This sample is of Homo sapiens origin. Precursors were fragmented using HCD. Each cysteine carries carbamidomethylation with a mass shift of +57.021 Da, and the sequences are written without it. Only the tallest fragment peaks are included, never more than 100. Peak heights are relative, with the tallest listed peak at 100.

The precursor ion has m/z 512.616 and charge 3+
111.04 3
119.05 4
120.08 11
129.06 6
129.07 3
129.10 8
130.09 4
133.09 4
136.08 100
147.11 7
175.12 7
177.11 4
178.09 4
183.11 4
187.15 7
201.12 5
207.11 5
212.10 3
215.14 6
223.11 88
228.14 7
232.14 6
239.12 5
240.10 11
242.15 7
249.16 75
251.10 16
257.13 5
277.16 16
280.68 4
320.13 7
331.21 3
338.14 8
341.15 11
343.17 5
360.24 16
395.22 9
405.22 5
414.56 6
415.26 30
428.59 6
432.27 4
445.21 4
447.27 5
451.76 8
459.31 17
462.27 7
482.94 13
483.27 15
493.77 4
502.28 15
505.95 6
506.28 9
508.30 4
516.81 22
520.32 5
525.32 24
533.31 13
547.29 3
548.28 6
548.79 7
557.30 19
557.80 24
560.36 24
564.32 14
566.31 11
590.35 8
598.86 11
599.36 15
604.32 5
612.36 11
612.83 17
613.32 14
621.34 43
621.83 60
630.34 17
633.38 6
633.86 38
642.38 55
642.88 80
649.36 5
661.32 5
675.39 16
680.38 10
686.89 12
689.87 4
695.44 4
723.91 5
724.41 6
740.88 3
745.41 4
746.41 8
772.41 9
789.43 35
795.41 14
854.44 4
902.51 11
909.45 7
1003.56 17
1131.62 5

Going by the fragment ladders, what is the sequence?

The precursor sits at m/z 512.616 with charge 3+, so the neutral mass is 1534.826 Da.

Stepping through the y ions from the C-terminus, beginning from water plus a proton (19.018):
y1 147.11: +128.09 = K
y3 360.24: +213.13 = tentatively G + R, or N + V, order unknown
y4 459.31: +99.07 = V
y5 560.36: +101.05 = T
y6 675.39: +115.03 = D
y7 789.43: +114.04 = N
y8 902.51: +113.08 = L/I
y9 1003.56: +101.05 = T
y10 1131.62: +128.06 = Q
Step from the final y ion to the whole peptide (MH+): 404.21 = a gap (residues unknown)

b ions read from the N-terminal end; the starting point is a proton (1.007):
b2 277.16: +276.15 = tentatively L/I + Y, order unknown
b3 405.22: +128.06 = Q

These singly charged ions give only part of the sequence: <gap 276.15>QQTLNDTV<gap 213.13>K. Read L as L or I.

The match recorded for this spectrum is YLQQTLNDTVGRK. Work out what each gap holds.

276.15 Da is YL, whose residues add up to 276.147.
213.13 Da is GR, whose residues add up to 213.123.
Whole peptide: calculated 1534.810 Da, measured 1534.826.

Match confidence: 99%
Peaks accounted for: y1-H2O 129.10, y1-NH3 130.09, immonium Y 136.08, y1 147.11, internal TV-H2O 183.11, internal TL-CO 187.15, internal TV 201.12, internal TL 215.14, internal LN 228.14, internal LQ 242.15, a2 249.16, internal QQ 257.13, b2 277.16, y5(2+) 280.68, internal LND 343.17, y3 360.24, y7(2+) 395.22, b3 405.22, y8(2+) 451.76, y4 459.31, y9-NH3(2+) 493.77, y9(2+) 502.28, y10-H2O(2+) 557.30, y10-NH3(2+) 557.80, y5 560.36, y10(2+) 566.31, y11-H2O(2+) 621.34, y11-NH3(2+) 621.83, y11(2+) 630.34, y6 675.39, y12(2+) 686.89, y7-NH3 772.41, y7 789.43, y8 902.51, y9 1003.56, y10 1131.62